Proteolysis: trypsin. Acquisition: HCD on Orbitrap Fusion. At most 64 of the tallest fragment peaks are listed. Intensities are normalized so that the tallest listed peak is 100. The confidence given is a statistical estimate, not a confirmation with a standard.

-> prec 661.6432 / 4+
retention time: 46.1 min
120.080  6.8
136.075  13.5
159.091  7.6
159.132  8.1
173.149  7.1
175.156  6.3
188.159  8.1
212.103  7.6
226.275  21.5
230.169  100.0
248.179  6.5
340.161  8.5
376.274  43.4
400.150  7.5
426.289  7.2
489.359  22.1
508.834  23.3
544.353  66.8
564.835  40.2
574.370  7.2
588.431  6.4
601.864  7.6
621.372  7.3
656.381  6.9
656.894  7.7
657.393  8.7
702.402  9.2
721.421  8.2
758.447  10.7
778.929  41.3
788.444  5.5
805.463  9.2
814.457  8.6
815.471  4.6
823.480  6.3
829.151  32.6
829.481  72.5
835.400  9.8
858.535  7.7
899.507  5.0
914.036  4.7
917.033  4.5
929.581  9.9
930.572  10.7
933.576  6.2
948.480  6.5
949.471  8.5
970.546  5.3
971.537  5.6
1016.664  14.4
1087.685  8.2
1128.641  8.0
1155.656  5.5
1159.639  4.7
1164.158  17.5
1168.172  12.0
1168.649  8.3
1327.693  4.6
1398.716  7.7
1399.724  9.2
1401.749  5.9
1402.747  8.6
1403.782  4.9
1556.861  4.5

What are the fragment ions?
376.27 y1 +K(tmt)
1016.66 y4 +PWK(tmt)
508.83 y4++
1087.69 y5 +A
544.35 y5++
601.86 y6++ +D
758.45 y9++ +LAE
426.29 b2 +(tmt)-PV
656.38 b4 +TE
564.84 b6++ +K(tmt)D
621.37 b7++ +L
656.89 b8++ +A
721.42 b9++ +E
1556.86 b10 +D
778.93 b10++
814.46 b11++ +A
159.09 imm W
230.17 cleaved tag
657.39 b8++ 13C

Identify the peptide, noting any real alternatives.
(tmt)-PVTEK(tmt)DLAEDAPWK(tmt)K(tmt)
Confidence in the match: 0.99

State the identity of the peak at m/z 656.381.
The ion observed at m/z 656.381 is b4. It represents the first 4 residues (PVTE), charge 1+.

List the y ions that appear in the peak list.
y1, y4, y5, y6 and y9.

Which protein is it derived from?
Filamin-B (FLNB, O75369), residues 2 to 16.

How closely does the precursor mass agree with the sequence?
m/z calculated: 661.6436. Resulting error: -0.7 ppm.